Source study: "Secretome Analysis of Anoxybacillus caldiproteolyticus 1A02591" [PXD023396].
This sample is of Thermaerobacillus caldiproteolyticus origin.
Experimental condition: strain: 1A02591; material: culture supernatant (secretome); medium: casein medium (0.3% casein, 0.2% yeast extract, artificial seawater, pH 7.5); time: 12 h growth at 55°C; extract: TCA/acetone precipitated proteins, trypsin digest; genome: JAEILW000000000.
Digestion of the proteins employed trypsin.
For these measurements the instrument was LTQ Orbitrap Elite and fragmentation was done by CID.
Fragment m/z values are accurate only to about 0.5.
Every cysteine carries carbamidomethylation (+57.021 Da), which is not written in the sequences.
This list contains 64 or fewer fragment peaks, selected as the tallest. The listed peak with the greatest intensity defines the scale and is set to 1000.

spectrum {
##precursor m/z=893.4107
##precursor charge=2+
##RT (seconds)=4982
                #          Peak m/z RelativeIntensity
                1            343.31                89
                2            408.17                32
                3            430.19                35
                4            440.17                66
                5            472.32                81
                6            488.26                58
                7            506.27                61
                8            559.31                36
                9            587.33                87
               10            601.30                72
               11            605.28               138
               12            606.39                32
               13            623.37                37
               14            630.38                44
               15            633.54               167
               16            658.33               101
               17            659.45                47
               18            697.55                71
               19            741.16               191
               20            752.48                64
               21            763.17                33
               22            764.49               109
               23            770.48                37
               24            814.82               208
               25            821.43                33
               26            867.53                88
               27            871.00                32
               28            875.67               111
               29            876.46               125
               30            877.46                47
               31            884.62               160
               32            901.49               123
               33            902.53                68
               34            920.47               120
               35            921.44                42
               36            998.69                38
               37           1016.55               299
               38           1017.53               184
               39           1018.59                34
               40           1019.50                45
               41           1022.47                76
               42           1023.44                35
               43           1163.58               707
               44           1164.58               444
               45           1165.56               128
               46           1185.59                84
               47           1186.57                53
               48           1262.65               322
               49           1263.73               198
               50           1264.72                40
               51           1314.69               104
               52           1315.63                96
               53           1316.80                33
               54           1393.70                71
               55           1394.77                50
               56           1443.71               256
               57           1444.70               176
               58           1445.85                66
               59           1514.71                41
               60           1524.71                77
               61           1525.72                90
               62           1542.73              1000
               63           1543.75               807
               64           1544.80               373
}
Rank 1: GTFSMVFDHYEEVPK
Certainty: 0.99
Also possible: none
Modified residues: none | Formula: C82H116N18O25S | Calculated mass: 1784.8080 Da | Intensity explained: 75% | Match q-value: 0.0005 | From protein: Elongation factor G (fusA, A0A7V9ZAA2) | Measured neutral mass: 1784.807 Da | Stretches of unproven order: G1-F3, P14-K15
Peak labels: {"y3+ +VPK": 343.31, "y4+ +E": 472.32, "y5+ +E": 601.30, "y6+ +Y": 764.49, "y7+ +H": 901.49, "y8+ +D": 1016.55, "y9+ +F": 1163.58, "y10+ +V": 1262.65, "y11+ +M": 1393.70, "y11++": 697.55, "y12++ +S": 741.16, "b6+": 623.37, "b7+ +F": 770.48, "b9+ +DH": 1022.47, "b10+ +Y": 1185.59, "b11+ +E": 1314.69, "b12+ +E": 1443.71, "b13+ +V": 1542.73, "b5-H2O+": 506.27, "b6-H2O+": 605.28, "b7-H2O+": 752.48, "b8-H2O+": 867.53, "b13-H2O+": 1524.71, "b13-NH3+": 1525.72, "a13+": 1514.71, "p-H2O++": 884.62, "b6-H2O+ M+1": 606.39, "y7+ M+1": 902.53, "y8+ M+1": 1017.53, "b9+ M+1": 1023.44, "y9+ M+1": 1164.58, "b10+ M+1": 1186.57, "y10+ M+1": 1263.73, "b11+ M+1": 1315.63, "y11+ M+1": 1394.77, "b12+ M+1": 1444.70, "b13+ M+1": 1543.75}